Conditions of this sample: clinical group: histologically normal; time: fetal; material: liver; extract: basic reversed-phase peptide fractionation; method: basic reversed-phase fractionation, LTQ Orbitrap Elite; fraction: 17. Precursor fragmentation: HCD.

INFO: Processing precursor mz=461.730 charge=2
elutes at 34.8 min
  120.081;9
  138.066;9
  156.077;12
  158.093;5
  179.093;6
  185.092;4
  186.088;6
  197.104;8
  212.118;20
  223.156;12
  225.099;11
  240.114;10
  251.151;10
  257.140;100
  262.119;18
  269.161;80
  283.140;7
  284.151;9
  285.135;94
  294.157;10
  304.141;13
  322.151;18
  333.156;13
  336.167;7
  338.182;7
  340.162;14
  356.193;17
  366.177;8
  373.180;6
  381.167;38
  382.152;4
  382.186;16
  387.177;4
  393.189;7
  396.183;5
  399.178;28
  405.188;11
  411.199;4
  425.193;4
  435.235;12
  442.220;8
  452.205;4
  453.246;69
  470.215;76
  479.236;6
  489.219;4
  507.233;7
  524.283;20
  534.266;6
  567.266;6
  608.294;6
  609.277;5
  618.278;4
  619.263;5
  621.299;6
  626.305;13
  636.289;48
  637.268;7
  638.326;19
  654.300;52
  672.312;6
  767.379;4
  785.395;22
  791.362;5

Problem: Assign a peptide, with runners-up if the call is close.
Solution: HFNAPSHI 0.99

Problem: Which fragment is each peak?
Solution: 120.08 (immonium F), 158.09 (int(NA-CO)), 185.09 (int(PS)), 186.09 (int(NA)), 197.10 (int(SH-CO)), 225.10 (int(SH)), 251.15 (y2-H2O), 257.14 (a2), 262.12 (int(FN)), 269.16 (y2), 283.14 (int(NAP)), 285.14 (b2), 304.14 (int(PSH-H2O)), 322.15 (int(PSH)), 333.16 (int(FNA)), 338.18 (y3-H2O), 356.19 (y3), 381.17 (b3-H2O), 382.15 (b3-NH3), 387.18 (b7-H2O²⁺), 393.19 (int(APSH)), 396.18 (b7²⁺), 399.18 (b3), 435.24 (y4-H2O), 442.22 (a4), 452.21 (b4-H2O), 453.25 (y4), 470.22 (b4), 524.28 (y5), 567.27 (b5), 621.30 (y6-NH3), 626.31 (a6), 636.29 (b6-H2O), 637.27 (b6-NH3), 638.33 (y6), 654.30 (b6), 767.38 (y7-H2O), 785.40 (y7), 791.36 (b7)

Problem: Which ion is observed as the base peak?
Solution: The peak at m/z 257.140 is the ion a2, which here means the first 2 residues (HF), charge 1+, minus CO.

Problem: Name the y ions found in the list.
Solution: y2, y3, y4, y5, y6 and y7.